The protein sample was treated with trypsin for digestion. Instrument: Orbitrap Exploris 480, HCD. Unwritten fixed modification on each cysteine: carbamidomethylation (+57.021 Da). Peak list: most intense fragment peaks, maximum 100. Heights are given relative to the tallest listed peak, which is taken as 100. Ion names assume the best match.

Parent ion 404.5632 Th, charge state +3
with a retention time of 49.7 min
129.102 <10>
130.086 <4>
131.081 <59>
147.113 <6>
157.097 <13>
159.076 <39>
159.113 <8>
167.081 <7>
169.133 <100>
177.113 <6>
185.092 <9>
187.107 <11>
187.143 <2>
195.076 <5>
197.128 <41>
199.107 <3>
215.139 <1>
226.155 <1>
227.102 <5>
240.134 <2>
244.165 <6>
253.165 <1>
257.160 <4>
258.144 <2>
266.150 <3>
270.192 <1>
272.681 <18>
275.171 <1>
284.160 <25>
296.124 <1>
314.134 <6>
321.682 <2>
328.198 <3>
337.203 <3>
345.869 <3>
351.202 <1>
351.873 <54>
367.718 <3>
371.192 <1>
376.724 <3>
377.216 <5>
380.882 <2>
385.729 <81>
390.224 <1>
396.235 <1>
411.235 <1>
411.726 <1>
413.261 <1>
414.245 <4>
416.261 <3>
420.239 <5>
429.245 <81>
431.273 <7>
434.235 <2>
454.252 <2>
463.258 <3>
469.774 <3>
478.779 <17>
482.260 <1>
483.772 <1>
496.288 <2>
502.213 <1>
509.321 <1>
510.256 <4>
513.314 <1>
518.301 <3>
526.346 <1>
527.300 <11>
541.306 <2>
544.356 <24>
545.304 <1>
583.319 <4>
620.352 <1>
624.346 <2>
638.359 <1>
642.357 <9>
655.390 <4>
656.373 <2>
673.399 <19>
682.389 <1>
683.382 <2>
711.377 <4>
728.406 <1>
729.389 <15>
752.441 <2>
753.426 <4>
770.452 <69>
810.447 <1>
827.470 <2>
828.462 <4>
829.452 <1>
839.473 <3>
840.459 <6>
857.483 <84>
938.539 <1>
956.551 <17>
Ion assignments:
129.102 → y(1)-H2O
130.086 → y(1)-NH3
131.081 → a(2)
147.113 → y(1)
157.097 → SP-CO internal
159.076 → b(2)
159.113 → VS-CO internal
167.081 → SP-H2O internal
169.133 → PV-CO internal
185.092 → SP internal
187.107 → VS internal
197.128 → PV internal
199.107 → PE-CO internal
227.102 → PE internal
257.160 → y(2)-H2O
258.144 → y(2)-NH3
266.150 → SPV-H2O internal
270.192 → LR internal
272.681 → y(4)^2
275.171 → y(2)
284.160 → SPV internal
296.124 → SPE-H2O internal
314.134 → SPE internal
328.198 → y(5)-H2O^2
337.203 → y(5)^2
351.873 → y(9)^3
371.192 → SPVS internal
376.724 → y(6)-H2O^2
377.216 → y(6)-NH3^2
380.882 → y(10)^3
385.729 → y(6)^2
413.261 → y(3)-H2O
414.245 → y(3)-NH3
420.239 → y(7)-H2O^2
429.245 → y(7)^2
431.273 → y(3)
469.774 → y(8)-H2O^2
478.779 → y(8)^2
496.288 → PELR internal
510.256 → PVSPE internal
518.301 → y(9)-H2O^2
526.346 → y(4)-H2O
527.300 → y(9)^2
544.356 → y(4)
624.346 → PELRQ internal
655.390 → y(5)-H2O
656.373 → y(5)-NH3
673.399 → y(5)
752.441 → y(6)-H2O
753.426 → y(6)-NH3
770.452 → y(6)
839.473 → y(7)-H2O
840.459 → y(7)-NH3
857.483 → y(7)
938.539 → y(8)-H2O
956.551 → y(8)
First choice: ASPVSPELRQK (prob. 99%)
PTMs: none
Molecular formula: C52H90N16O17
Cleavages seen: 10 of 10
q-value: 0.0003
Precursor neutral mass: 1210.668 Da
Specificity: one end was not made by the enzyme
Order not fixed by the main ion series: none